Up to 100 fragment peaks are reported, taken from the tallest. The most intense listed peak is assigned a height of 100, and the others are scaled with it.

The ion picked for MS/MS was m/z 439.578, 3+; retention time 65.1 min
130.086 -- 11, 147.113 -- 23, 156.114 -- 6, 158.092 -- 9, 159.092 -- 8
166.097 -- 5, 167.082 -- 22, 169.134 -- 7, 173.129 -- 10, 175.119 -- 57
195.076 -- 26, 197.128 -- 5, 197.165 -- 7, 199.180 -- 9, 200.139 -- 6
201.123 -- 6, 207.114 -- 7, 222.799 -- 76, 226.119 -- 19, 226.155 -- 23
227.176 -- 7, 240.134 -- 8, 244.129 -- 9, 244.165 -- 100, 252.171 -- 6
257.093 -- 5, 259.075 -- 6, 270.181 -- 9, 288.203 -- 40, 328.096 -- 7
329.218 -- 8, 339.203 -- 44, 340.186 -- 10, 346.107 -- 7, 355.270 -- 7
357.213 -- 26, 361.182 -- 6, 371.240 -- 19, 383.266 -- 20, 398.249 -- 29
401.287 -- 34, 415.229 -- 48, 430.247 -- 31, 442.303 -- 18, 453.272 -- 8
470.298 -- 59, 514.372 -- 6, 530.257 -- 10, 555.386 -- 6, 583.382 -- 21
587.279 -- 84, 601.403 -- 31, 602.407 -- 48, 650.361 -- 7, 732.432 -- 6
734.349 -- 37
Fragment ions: {"147.113": "y_1 +K", "244.165": "y_2 +P", "415.229": "y_4 +GN", "530.257": "y_5 +D", "587.279": "y_6 +G", "734.349": "y_7 +F", "244.129": "b_2 +DK", "357.213": "b_3 +L", "470.298": "b_4 +I", "583.382": "b_5 +I", "130.086": "y_1-NH3", "226.155": "y_2-H2O", "226.119": "b_2-H2O", "339.203": "b_3-H2O", "340.186": "b_3-NH3", "453.272": "b_4-NH3", "329.218": "a_3", "442.303": "a_4", "555.386": "a_5", "199.180": "internal-LI-CO", "227.176": "internal-LI", "355.270": "internal-KLI"}
Plausible peptides:
* DKLIIFGDGNPK, 99%
Modifications: none
Backbone bonds with an ion: 9 of 11
Protein: Isoflavone reductase isogeny (KK1_019201, A0A151TC16)
Protein positions: 176-187
Species: Cajanus cajan
Observed mass: 1315.712 Da
Order not fixed by the main ion series: D1-K2, G9-N10

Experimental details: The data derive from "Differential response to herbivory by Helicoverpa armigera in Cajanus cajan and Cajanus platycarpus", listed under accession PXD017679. Derived from Cajanus cajan. The proteins had been digested by trypsin. Instrument: Q Exactive HF.